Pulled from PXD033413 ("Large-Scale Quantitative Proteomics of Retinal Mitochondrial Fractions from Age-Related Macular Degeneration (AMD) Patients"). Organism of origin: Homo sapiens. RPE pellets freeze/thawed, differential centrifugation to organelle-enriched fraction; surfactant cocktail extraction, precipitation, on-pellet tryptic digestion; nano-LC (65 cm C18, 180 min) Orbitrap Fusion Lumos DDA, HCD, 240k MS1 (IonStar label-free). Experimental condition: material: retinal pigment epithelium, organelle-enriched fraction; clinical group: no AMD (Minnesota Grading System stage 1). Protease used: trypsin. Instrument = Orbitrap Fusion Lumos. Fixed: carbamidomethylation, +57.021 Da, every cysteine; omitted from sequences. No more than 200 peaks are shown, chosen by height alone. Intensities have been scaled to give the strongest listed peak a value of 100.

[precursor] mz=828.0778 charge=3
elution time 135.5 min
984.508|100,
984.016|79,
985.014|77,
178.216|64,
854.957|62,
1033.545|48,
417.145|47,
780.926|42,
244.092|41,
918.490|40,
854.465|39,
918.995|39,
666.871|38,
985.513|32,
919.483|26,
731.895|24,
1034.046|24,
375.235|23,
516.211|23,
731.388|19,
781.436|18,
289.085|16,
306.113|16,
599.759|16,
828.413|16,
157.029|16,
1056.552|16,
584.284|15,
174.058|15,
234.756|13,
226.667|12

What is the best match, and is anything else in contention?
(+42.01)-MDQVMQFVEPSRQFVKDSIR (confidence 99%)

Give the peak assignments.
b(1) 174.058, int DQ 244.092, b(2) 289.085, y(3) 375.235, b(3) 417.145, b(4) 516.211, y(11)²⁺ 666.871, y(12)²⁺ 731.388, y(12)²⁺+i 731.895, y(13)²⁺ 780.926, y(14)²⁺ 854.465, y(15)²⁺ 918.490, y(15)²⁺+i 918.995, y(16)²⁺ 984.016, y(17)²⁺ 1033.545, y(17)²⁺+i 1034.046